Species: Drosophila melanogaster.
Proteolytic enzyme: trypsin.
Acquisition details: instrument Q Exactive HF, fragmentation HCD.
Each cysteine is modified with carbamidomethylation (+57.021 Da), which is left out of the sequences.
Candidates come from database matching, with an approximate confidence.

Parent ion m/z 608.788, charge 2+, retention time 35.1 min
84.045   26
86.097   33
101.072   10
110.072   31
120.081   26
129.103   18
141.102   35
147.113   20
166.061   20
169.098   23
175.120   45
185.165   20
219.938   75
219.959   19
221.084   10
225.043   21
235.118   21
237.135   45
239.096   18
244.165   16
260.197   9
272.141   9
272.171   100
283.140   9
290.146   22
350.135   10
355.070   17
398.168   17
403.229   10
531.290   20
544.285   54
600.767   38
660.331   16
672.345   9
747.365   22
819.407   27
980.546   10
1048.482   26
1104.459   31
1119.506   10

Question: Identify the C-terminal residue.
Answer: Arginine (R).

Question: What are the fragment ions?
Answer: Imm-Q-NH3 (84.045), Imm-Q (101.072), Imm-F (120.081), a2 (141.102), b2 (169.098), y1 (175.120), b3 (283.140), b4 (398.168), y5 (544.285), y6 (672.345), y7 (819.407), y9 (1048.482), y10 (1119.506)

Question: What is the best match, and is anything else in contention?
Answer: PANDFQPNTGR (prob. 99%)

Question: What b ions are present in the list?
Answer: b2, b3 and b4.